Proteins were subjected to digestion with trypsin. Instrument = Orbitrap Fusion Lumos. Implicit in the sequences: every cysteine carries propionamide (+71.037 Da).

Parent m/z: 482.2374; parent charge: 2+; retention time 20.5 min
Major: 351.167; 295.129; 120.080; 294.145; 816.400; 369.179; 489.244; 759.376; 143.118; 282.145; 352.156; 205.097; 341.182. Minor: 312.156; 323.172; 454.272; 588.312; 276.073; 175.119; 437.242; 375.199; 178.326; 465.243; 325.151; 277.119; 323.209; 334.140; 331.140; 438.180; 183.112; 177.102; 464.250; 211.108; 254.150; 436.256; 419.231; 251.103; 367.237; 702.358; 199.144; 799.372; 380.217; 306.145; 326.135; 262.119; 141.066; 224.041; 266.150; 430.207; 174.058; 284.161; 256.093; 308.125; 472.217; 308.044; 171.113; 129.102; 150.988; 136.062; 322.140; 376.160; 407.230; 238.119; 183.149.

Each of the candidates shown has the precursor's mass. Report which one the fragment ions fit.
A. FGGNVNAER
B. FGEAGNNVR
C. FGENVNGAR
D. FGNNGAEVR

(A)
Tally of matched b and y ions: 10 for A, 5 for B, 5 for C and 6 for D.

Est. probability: 0.99
Assignments:
* 120.080 = imm(F)
* 175.119 = y(1)
* 177.102 = a(2)
* 205.097 = b(2)
* 262.119 = b(3)
* 375.199 = y(3)
* 376.160 = b(4)
* 472.217 = y(4)-NH3
* 489.244 = y(4)
* 588.312 = y(5)
* 702.358 = y(6)
* 759.376 = y(7)
* 799.372 = y(8)-NH3
* 816.400 = y(8)